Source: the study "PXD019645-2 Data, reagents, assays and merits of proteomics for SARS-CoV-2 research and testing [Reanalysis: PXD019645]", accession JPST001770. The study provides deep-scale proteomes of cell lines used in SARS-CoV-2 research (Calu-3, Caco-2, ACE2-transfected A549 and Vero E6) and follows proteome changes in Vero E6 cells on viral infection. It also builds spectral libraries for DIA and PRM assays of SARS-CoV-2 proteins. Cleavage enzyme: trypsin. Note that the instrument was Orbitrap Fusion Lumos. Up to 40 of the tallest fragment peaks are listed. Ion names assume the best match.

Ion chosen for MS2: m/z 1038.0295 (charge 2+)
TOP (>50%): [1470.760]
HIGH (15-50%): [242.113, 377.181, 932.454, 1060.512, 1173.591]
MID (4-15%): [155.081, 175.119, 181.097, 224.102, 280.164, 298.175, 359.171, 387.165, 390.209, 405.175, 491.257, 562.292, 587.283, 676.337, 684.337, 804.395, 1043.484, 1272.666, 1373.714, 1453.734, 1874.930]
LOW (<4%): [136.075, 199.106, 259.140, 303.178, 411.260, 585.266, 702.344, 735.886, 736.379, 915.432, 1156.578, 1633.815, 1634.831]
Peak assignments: 136.075 immonium Y | 155.081 int. PG | 175.119 y1 | 181.097 int. PT-H2O | 199.106 int. PT | 224.102 int. SPG-H2O | 242.113 int. SPG | 280.164 b3-H2O | 298.175 b3 | 303.178 y2 | 390.209 y3 | 405.175 int. PGSY | 411.260 int. PTVI | 491.257 y4 | 562.292 y5 | 587.283 b6-H2O | 676.337 y6 | 684.337 b7-H2O | 702.344 b7 | 735.886 y13++ | 804.395 y7 | 915.432 y8-NH3 | 932.454 y8 | 1043.484 y9-NH3 | 1060.512 y9 | 1156.578 y10-NH3 | 1173.591 y10 | 1272.666 y11 | 1373.714 y12 | 1453.734 y13-NH3 | 1470.760 y13 | 1633.815 y14 | 1634.831 y14 isotope | 1874.930 y17
Match: LSPGSYPTVIQQQNATSQR, confident, 99%
Molecular formula: C88H143N27O31; Monoisotopic mass: 2074.0443 Da; Precursor mass error: +0.1 ppm; Backbone bonds with an ion: 16 of 18; Residues the ladder does not order: L1-S2, G4-S5